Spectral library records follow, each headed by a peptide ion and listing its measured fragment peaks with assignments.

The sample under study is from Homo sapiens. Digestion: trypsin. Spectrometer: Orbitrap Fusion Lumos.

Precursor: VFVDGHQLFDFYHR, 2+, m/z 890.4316
147.004		14,
157.611		17,
162.775		13,
175.086		24,
175.119		39 y1,
190.402		17,
199.180		29,
201.123		19,
219.148		55 a2,
226.118		72,
226.258		18,
233.164		21,
247.143		35 b2,
306.160		24,
339.202		55,
438.236		20,
453.243		65,
503.233		23,
506.077		18,
552.276		100,
588.311		36,
605.317		28,
616.307		71,
622.312		61 y4,
633.329		27,
660.324		24 y10²⁺,
665.363		73,
717.837		20 y11²⁺,
720.356		37,
727.330		24,
743.353		34,
744.365		56,
762.384		29,
831.391		24,
846.380		23,
855.429		42,
872.459		21,
873.441		53,
881.923		22 prec-NH3²⁺,
884.399		47 y6,
997.488		66 y7,
1034.960		26,
1077.479		23,
1101.461		28,
1108.516		21 y8-NH3,
1125.546		97 y8,
1151.083		18,
1178.558		65,
1230.625		24,
1264.526		37,
1277.619		36,
1319.610		24 y10,
1434.645		53 y11,
1533.689		26,
1553.627		29
Confidence in the match: secure, 99%

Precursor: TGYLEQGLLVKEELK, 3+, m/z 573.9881
147.112		36 y1,
159.076		45 b2,
175.118		10,
185.091		8,
193.096		23 int GY-CO,
201.123		26,
215.138		21 int LE-CO,
221.091		15 int GY,
229.117		15,
233.095		12,
240.097		13 int EQ-H2O,
243.133		20 int LE,
249.159		49 int YL-CO,
258.108		9 int EQ,
260.196		53 y2,
261.089		10,
277.117		10,
277.154		21 int YL,
297.119		10,
299.170		9 int QGL,
304.129		8 b3-H2O,
322.139		63 b3,
334.177		13 int GYL,
372.223		14,
382.206		9,
389.238		11 y3,
428.213		10 int LEQG,
459.254		15,
500.269		17 y4-H2O,
514.819		15 y9²⁺,
518.280		26 y4,
523.292		9,
569.845		16 y10-H2O²⁺,
570.339		43 y10-NH3²⁺,
572.339		12,
578.849		38 y10²⁺,
599.336		9,
605.326		15,
625.850		13,
634.365		54 y11-H2O²⁺,
643.370		76 y11²⁺,
646.375		57 y5,
685.421		10,
691.405		9 y12-NH3²⁺,
699.912		100 y12²⁺,
718.405		15,
745.443		58 y6,
769.448		11,
772.454		26,
781.444		33 y13²⁺,
781.944		37 y13²⁺ M+1,
809.953		38 y14²⁺,
844.474		13,
847.448		12,
858.527		68 y7,
885.542		17,
886.529		8,
918.476		17,
971.603		15 y8,
1010.590		8,
1028.630		82 y9,
1139.648		37,
1156.691		29 y10,
1285.732		19 y11
Confidence in the match: secure, 99%